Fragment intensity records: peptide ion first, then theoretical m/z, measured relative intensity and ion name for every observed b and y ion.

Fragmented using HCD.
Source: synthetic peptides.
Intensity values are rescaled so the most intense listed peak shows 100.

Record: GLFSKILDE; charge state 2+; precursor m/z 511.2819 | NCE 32
148.060 <40.0%> = y1
171.113 <38.0%> = b2
263.087 <45.0%> = y2
318.181 <8.0%> = b3
352.695 <4.0%> = y6^2+
376.171 <6.0%> = y3
405.213 <5.0%> = b4
426.229 <8.0%> = y7^2+
489.255 <7.0%> = y4
533.308 <5.0%> = b5
617.350 <26.0%> = y5
646.392 <16.0%> = b6
704.383 <100.0%> = y6
759.476 <7.0%> = b7
851.451 <67.0%> = y7
874.503 <5.0%> = b8

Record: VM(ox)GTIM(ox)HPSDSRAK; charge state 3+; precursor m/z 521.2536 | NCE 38
147.113 <3.0%> = y1
231.145 <1.0%> = y4^2+
247.111 <8.0%> = b2
304.133 <1.0%> = b3
380.701 <29.0%> = y7^2+
405.180 <1.0%> = b4
449.230 <11.0%> = y8^2+
461.283 <45.0%> = y4
518.264 <3.0%> = b5
522.748 <6.0%> = y9^2+
576.310 <9.0%> = y5
579.290 <4.0%> = y10^2+
658.325 <17.0%> = y12^2+
663.342 <20.0%> = y6
731.842 <7.0%> = y13^2+
760.395 <100.0%> = y7
897.454 <22.0%> = y8
1044.489 <4.0%> = y9

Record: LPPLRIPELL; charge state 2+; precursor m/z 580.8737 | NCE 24
132.102 <2.0%> = y1
211.144 <38.0%> = b2
245.186 <4.0%> = y2
458.784 <7.0%> = b8^2+
471.281 <7.0%> = y4
475.805 <14.0%> = y8^2+
515.326 <24.0%> = b9^2+
524.332 <100.0%> = y9^2+
577.382 <2.0%> = b5
584.365 <2.0%> = y5
690.466 <6.0%> = b6
740.466 <1.0%> = y6
853.551 <1.0%> = y7
916.561 <4.0%> = b8
950.603 <57.0%> = y8
1029.646 <2.0%> = b9
1047.656 <2.0%> = y9

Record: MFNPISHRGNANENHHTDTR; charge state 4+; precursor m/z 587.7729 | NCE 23
276.167 <54.5%> = y2
279.116 <27.3%> = b2
393.159 <18.2%> = b3
582.599 <18.2%> = y15^3+
652.644 <90.9%> = y17^3+
653.299 <54.5%> = b17^3+
690.658 <100.0%> = y18^3+
691.642 <90.9%> = b18^3+
739.681 <45.5%> = y19^3+

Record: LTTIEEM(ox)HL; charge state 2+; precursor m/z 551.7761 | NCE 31
132.102 <12.0%> = y1
215.139 <58.0%> = b2
269.161 <44.0%> = y2
394.186 <20.0%> = y6^2+
416.196 <30.0%> = y3
545.239 <28.0%> = y4
674.281 <96.0%> = y5
787.365 <59.0%> = y6
888.413 <100.0%> = y7
989.461 <30.0%> = y8

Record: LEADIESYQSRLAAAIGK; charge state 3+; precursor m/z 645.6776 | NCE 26
147.113 <1.0%> = y1
204.134 <5.0%> = y2
243.134 <46.0%> = b2
314.171 <6.0%> = b3
317.218 <2.0%> = y3
388.255 <2.0%> = y4
429.198 <8.0%> = b4
459.293 <2.0%> = y5
507.806 <1.0%> = y10^2+
542.282 <3.0%> = b5
589.338 <3.0%> = y11^2+
632.854 <13.0%> = y12^2+
697.375 <30.0%> = y13^2+
753.917 <16.0%> = y14^2+
811.431 <24.0%> = y15^2+
846.949 <100.0%> = y16^2+
911.471 <16.0%> = y17^2+

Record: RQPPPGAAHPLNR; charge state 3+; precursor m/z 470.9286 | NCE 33
175.119 <6.0%> = y1
191.614 <3.0%> = b3^2+
240.140 <3.0%> = b4^2+
250.153 <6.0%> = y4^2+
285.167 <18.0%> = b2
289.162 <2.0%> = y2
317.177 <3.0%> = b6^2+
318.682 <11.0%> = y5^2+
352.696 <4.0%> = b7^2+
354.201 <2.0%> = y6^2+
382.220 <2.0%> = b3
388.214 <2.0%> = b8^2+
402.246 <5.0%> = y3
456.744 <8.0%> = b9^2+
466.757 <2.0%> = y9^2+
499.299 <100.0%> = y4
515.283 <5.0%> = y10^2+
563.809 <3.0%> = y11^2+
633.347 <11.0%> = b6
636.358 <10.0%> = y5
704.384 <13.0%> = b7
707.395 <4.0%> = y6
775.421 <48.0%> = b8
835.453 <4.0%> = y8
912.480 <2.0%> = b9
932.506 <4.0%> = y9

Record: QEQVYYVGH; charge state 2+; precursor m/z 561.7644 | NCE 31
156.077 <71.0%> = y1
213.098 <100.0%> = y2
258.108 <23.0%> = b2
312.167 <44.0%> = y3
386.167 <11.0%> = b3
475.230 <34.0%> = y4
638.293 <50.0%> = y5
737.362 <15.0%> = y6

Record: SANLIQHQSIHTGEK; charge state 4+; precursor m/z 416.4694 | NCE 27
147.113 <22.0%> = y1
159.076 <65.0%> = b2
273.119 <13.0%> = b3
276.155 <2.0%> = y2
286.145 <13.0%> = y5^2+
333.177 <13.0%> = y3
346.177 <6.0%> = y9^3+
386.203 <8.0%> = b4
388.863 <2.0%> = y10^3+
426.558 <26.0%> = y11^3+
434.225 <32.0%> = y4
446.735 <2.0%> = b8^2+
450.233 <8.0%> = y8^2+
464.253 <29.0%> = y12^3+
490.251 <2.0%> = b9^2+
502.267 <23.0%> = y13^3+
506.255 <2.0%> = b14^3+
518.762 <82.0%> = y9^2+
525.946 <12.0%> = y14^3+
546.793 <41.0%> = b10^2+
571.283 <34.0%> = y5
582.791 <31.0%> = y10^2+
639.333 <100.0%> = y11^2+
684.367 <6.0%> = y6
695.875 <30.0%> = y12^2+
752.897 <5.0%> = y13^2+
758.879 <6.0%> = b14^2+
771.400 <24.0%> = y7
899.458 <23.0%> = y8
1036.517 <16.0%> = y9

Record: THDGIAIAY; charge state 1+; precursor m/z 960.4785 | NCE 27
239.114 <27.0%> = b2
253.118 <3.0%> = y2
354.141 <18.0%> = b3
411.162 <26.0%> = b4
524.246 <59.0%> = b5
595.283 <100.0%> = b6
708.367 <93.0%> = b7
779.405 <55.0%> = b8
859.431 <4.0%> = y8

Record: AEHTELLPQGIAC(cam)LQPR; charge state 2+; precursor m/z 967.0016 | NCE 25
272.172 <8.0%> = y2
338.146 <6.0%> = b3
400.230 <4.0%> = y3
439.194 <5.0%> = b4
513.314 <1.0%> = y4
568.236 <10.0%> = b5
673.345 <4.0%> = y5
681.320 <32.0%> = b6
744.382 <7.0%> = y6
794.404 <76.0%> = b7
857.466 <1.0%> = y7
866.962 <14.0%> = y15^2+
891.457 <1.0%> = b8
914.488 <5.0%> = y8
1019.516 <3.0%> = b9
1042.546 <2.0%> = y9
1139.599 <100.0%> = y10
1189.621 <4.0%> = b11
1252.683 <16.0%> = y11
1260.658 <2.0%> = b12
1365.767 <7.0%> = y12
1494.810 <2.0%> = y13
1533.773 <1.0%> = b14
1595.857 <2.0%> = y14
1661.832 <2.0%> = b15